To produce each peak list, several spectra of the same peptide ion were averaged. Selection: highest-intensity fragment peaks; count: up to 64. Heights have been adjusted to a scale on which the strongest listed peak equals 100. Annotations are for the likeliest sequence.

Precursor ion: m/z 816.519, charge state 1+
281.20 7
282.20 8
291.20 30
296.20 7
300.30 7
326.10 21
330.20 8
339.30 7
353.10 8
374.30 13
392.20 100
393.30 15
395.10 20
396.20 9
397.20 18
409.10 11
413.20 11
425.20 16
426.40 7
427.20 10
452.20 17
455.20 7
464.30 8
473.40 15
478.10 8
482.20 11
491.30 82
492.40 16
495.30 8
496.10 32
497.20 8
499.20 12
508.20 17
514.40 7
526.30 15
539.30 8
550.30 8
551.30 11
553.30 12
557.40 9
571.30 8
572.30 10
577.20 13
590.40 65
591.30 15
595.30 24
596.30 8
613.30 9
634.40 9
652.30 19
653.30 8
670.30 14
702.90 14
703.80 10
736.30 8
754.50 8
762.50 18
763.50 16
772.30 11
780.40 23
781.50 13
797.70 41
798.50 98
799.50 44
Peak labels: y4 (392.20) | prec-H2O (798.50) | y5 (491.30) | y6 (590.40) | y3 (291.20) | b6-H2O (595.30) | b7-H2O (652.30) | y5 13C (492.40) | b4 (425.20) | b5 (526.30) | y6 13C (591.30) | y4 13C (393.30) | b7 (670.30) | y6-H2O (572.30) | b6 (613.30) | b6-H2O 13C (596.30) | b7-H2O 13C (653.30)
Likeliest peptide: IIVVTSGK
Chance of being right: 99%
Close rivals: none close
Elemental formula: C37H69N9O11; Calculated monoisotopic mass: 815.5117 Da; Matched intensity: 47%; Protein's organism: Escherichia coli

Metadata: In terms of species, the sample is from Escherichia coli. Fragmented by CID. Fragment masses are of low resolution, good to about 0.5 m/z.